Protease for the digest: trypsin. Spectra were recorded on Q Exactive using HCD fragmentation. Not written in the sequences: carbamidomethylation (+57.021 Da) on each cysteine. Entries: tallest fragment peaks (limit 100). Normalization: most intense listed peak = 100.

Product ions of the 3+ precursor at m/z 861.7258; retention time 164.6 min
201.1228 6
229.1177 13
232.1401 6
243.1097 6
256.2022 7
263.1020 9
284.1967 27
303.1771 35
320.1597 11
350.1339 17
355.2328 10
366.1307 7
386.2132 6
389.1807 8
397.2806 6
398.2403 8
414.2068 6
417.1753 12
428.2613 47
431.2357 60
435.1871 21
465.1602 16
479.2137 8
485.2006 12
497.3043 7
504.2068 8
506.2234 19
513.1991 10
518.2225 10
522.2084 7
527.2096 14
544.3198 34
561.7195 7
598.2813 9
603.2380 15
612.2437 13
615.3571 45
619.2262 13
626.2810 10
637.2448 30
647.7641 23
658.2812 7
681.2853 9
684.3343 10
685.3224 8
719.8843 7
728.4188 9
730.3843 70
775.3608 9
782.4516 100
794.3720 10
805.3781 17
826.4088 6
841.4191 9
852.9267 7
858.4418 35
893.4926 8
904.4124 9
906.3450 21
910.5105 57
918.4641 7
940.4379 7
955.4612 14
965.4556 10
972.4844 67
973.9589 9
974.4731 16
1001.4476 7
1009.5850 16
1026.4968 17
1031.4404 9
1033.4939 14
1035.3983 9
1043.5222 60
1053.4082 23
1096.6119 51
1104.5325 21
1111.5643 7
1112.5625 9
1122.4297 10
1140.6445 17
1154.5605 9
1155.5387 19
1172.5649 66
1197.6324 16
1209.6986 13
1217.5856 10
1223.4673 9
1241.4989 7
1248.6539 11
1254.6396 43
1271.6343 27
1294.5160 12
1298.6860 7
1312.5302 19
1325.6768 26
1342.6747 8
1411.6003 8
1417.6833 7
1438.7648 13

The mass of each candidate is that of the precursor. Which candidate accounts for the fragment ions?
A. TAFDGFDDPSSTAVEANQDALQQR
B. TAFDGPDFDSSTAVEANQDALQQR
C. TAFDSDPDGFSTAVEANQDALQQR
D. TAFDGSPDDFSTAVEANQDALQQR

Candidate C, TAFDSDPDGFSTAVEANQDALQQR. The number of matched b and y ions is 17 for A, 18 for B, 20 for C and 18 for D.

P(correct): 0.99
Ions assigned: {"201.1228": "int VE-CO", "229.1177": "int VE", "243.1097": "int NQ", "263.1020": "int FD", "303.1771": "y2", "320.1597": "b3", "350.1339": "int FDS", "414.2068": "y3-NH3", "417.1753": "b4-H2O", "431.2357": "y3", "435.1871": "b4", "465.1602": "int FDSD", "504.2068": "b5-H2O", "544.3198": "y4", "615.3571": "y5", "637.2448": "b6", "730.3843": "y6", "841.4191": "y7-NH3", "858.4418": "y7", "906.3450": "b9", "955.4612": "y8-NH3", "965.4556": "y18-NH3++", "972.4844": "y8", "973.9589": "y18++", "1026.4968": "y9-NH3", "1035.3983": "b10-H2O", "1043.5222": "y9", "1053.4082": "b10", "1122.4297": "b11-H2O", "1154.5605": "y10-H2O", "1155.5387": "y10-NH3", "1172.5649": "y10", "1241.4989": "b12", "1271.6343": "y11", "1294.5160": "b13-H2O", "1312.5302": "b13", "1342.6747": "y12", "1411.6003": "b14"}